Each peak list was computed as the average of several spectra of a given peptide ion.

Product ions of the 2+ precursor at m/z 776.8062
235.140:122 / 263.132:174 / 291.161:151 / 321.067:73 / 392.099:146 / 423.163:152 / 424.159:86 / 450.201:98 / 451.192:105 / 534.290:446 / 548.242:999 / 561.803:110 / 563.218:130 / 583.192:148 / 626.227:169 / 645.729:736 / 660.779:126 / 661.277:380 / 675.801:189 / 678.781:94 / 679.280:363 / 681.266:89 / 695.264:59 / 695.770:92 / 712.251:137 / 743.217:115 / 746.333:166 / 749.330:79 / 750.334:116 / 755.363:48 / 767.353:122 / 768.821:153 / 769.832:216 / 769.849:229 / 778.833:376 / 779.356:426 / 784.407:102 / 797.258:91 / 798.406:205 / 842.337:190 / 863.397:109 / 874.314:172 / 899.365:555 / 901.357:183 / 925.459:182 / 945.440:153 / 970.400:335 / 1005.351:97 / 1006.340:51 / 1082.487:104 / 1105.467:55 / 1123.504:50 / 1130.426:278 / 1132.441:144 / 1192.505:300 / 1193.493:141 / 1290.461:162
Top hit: YVC(+57.02)C(+57.02)AGYMPC(+57.02)SGK, almost certain
Mods: carbamidomethylation on C3, carbamidomethylation on C4 and carbamidomethylation on C10; Calculated mass: 1551.5979 Da; Backbone bonds with an ion: 10 of 12
Ion assignments: a2 (235.140), b2 (263.132), y3 (291.161), internal-C(+57.02)C(+57.02) (321.067), internal-C(+57.02)C(+57.02)A (392.099), b3 (423.163), b3 M+1 (424.159), y4 (451.192), y5 (548.242), b4 (583.192), y11^2 (645.729), y6-H2O (661.277), y6 (679.280), y12^2 (695.264), y12^2 M+1 (695.770), y7 (842.337), b7 (874.314), y8 (899.365), y9 (970.400), b8 (1005.351), b8 M+1 (1006.340), y10 (1130.426), y11 (1290.461)

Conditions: Sample species: Zea mays. Peptides were fragmented with CID.